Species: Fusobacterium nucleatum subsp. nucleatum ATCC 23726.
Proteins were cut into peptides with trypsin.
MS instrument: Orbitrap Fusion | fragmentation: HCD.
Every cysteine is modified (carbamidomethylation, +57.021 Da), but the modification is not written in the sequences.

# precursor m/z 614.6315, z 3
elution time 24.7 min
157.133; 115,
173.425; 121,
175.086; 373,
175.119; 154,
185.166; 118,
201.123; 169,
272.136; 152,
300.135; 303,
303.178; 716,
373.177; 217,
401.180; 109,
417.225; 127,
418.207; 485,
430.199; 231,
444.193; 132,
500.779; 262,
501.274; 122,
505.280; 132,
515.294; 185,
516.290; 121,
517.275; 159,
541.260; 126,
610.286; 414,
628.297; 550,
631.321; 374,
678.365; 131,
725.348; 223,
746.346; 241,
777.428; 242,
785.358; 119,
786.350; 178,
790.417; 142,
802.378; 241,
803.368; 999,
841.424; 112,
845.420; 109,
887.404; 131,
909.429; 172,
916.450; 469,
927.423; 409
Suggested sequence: unidentified